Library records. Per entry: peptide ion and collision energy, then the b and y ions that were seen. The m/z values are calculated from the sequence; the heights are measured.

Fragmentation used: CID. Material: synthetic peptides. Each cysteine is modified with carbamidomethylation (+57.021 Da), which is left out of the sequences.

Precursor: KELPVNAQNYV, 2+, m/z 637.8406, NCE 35
258.145;2 <b2>
281.150;9 <y2>
284.179;4 <b5++>
371.229;34 <b3>
395.193;6 <y3>
468.282;2 <b4>
497.769;6 <b9++>
523.251;16 <y4>
567.350;25 <b5>
579.301;100 <b10++>
594.288;10 <y5>
681.393;10 <b6>
708.331;13 <y6>
752.430;15 <b7>
880.489;11 <b8>
904.452;49 <y8>
994.532;11 <b9>
1017.536;2 <y9>

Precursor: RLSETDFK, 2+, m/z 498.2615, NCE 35
147.113;2 <y1>
294.181;58 <y2>
486.267;5 <b4>
510.256;3 <y4>
702.342;100 <b6>
849.410;8 <b7>

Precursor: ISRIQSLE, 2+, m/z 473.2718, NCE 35
148.060;36 <y1>
201.123;21 <b2>
235.658;1 <b4++>
261.145;19 <y2>
299.687;2 <b5++>
343.203;16 <b6++>
348.177;26 <y3>
357.224;17 <b3>
399.745;66 <b7++>
416.730;10 <y7++>
589.319;5 <y5>
598.367;84 <b5>
685.399;47 <b6>
745.420;10 <y6>
798.483;100 <b7>
832.452;10 <y7>

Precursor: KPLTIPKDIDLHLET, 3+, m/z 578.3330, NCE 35
226.155;9 <b2>
249.108;5 <y2>
339.239;2 <b3>
362.192;5 <y3>
364.185;2 <y6++>
389.763;2 <b7++>
440.287;5 <b4>
447.276;11 <b8++>
499.251;7 <y4>
503.818;7 <b9++>
553.371;30 <b5>
561.332;30 <b10++>
590.814;7 <y10++>
612.335;27 <y5>
617.874;5 <b11++>
650.424;2 <b6>
686.403;25 <b12++>
697.880;5 <y12++>
727.362;11 <y6>
742.945;77 <b13++>
754.422;14 <y13++>
778.519;5 <b7>
802.948;100 <y14++>
807.467;39 <b14++>
840.446;7 <y7>
955.473;14 <y8>
1180.621;5 <y10>

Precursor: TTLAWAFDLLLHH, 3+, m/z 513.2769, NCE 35
156.077;4 <y1>
203.103;7 <b2>
293.136;2 <y2>
316.187;5 <b3>
374.211;8 <y6++>
387.224;5 <b4>
406.220;6 <y3>
447.745;20 <y7++>
483.264;24 <y8++>
519.304;4 <y4>
573.303;5 <b5>
576.303;25 <y9++>
611.822;29 <y10++>
632.388;5 <y5>
644.340;5 <b6>
668.364;100 <y11++>
691.877;5 <b12++>
718.888;3 <y12++>
747.415;4 <y6>
894.483;4 <y7>
906.436;1 <b8>

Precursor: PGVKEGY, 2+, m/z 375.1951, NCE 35
155.081;22 <b2>
182.081;21 <y1>
239.103;14 <y2>
254.150;11 <b3>
284.658;6 <b6++>
368.145;2 <y3>
382.245;4 <b4>
496.240;19 <y4>
511.287;5 <b5>
568.309;12 <b6>
595.309;37 <y5>
652.330;100 <y6>

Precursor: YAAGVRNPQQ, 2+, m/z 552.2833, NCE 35
235.108;28 <b2>
275.135;1 <y2>
306.145;11 <b3>
309.672;1 <b6++>
363.166;12 <b4>
371.204;2 <y6++>
372.188;36 <y3>
399.714;5 <y7++>
415.219;4 <b8++>
435.233;100 <y8++>
462.235;50 <b5>
470.752;12 <y9++>
479.249;38 <b9++>
486.231;35 <y4>
618.336;20 <b6>
642.332;92 <y5>
732.379;53 <b7>
741.400;16 <y6>
798.422;42 <y7>
829.432;4 <b8>
869.459;36 <y8>
940.496;10 <y9>
957.490;81 <b9>

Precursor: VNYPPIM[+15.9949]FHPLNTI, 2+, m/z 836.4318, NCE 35
377.182;5 <b3>
557.329;5 <y5>
558.271;1 <b9++>
648.344;100 <y11++>
684.372;5 <b6>
694.388;3 <y6>
720.361;4 <b12++>
729.876;46 <y12++>
770.884;7 <b13++>
786.898;2 <y13++>
978.475;1 <b8>
988.492;9 <y8>
1115.534;3 <b9>
1198.629;8 <y10>
1295.682;26 <y11>
1325.671;1 <b11>
1458.745;2 <y12>

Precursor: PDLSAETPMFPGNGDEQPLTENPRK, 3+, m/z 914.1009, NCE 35
326.171;3 <b3>
413.203;2 <b4>
477.772;4 <y8++>
484.240;3 <b5>
514.310;4 <y4>
606.323;3 <y10++>
613.283;5 <b6>
643.352;2 <y5>
692.347;2 <y12++>
714.330;11 <b7>
744.400;4 <y6>
749.368;2 <y13++>
777.879;2 <y14++>
826.405;41 <y15++>
857.484;2 <y7>
899.940;6 <y16++>
942.424;2 <b9>
954.537;9 <y8>
965.460;5 <y17++>
1013.986;100 <y18++>
1064.510;42 <y19++>
1082.595;2 <y9>
1089.492;6 <b10>
1129.031;27 <y20++>
1164.550;20 <y21++>
1208.066;26 <y22++>
1211.638;4 <y10>
1264.608;13 <y23++>
1322.121;4 <y24++>
1651.803;2 <y15>

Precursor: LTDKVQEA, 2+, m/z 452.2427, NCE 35
215.139;37 <b2>
219.098;8 <y2>
330.166;3 <b3>
343.198;2 <b6++>
345.177;2 <y6++>
347.156;4 <y3>
395.701;1 <y7++>
407.719;69 <b7++>
458.261;2 <b4>
557.329;7 <b5>
574.320;4 <y5>
685.388;31 <b6>
689.346;100 <y6>
790.394;12 <y7>
814.430;8 <b7>

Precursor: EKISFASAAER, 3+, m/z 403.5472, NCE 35
129.576;5 <b2++>
175.119;8 <y1>
188.103;3 <y3++>
223.622;15 <y4++>
229.634;2 <b4++>
258.145;4 <b2>
267.138;79 <y5++>
302.656;14 <y6++>
303.168;2 <b5++>
304.162;25 <y2>
338.687;23 <b6++>
371.229;4 <b3>
375.199;100 <y3>
376.190;25 <y7++>
382.203;18 <b7++>
417.721;13 <b8++>
419.706;12 <y8++>
446.236;43 <y4>
453.240;8 <b9++>
458.261;1 <b4>
476.248;6 <y9++>
517.761;5 <b10++>
533.268;65 <y5>
540.296;3 <y10++>
604.305;5 <y6>
605.329;6 <b5>
676.366;17 <b6>
763.398;3 <b7>
834.436;1 <b8>

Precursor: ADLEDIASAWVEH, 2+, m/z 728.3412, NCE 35
285.119;5 <y2>
300.155;4 <b3>
384.188;26 <y3>
429.198;10 <b4>
456.732;2 <y8++>
514.246;1 <y9++>
544.225;12 <b5>
570.267;62 <y4>
578.767;4 <y10++>
635.309;18 <y11++>
641.304;37 <y5>
657.309;58 <b6>
692.823;4 <y12++>
799.373;100 <y7>
815.378;15 <b8>
886.415;31 <b9>
912.457;16 <y8>
1027.484;24 <y9>
1072.495;25 <b10>
1156.527;9 <y10>
1171.563;6 <b11>
1300.606;4 <b12>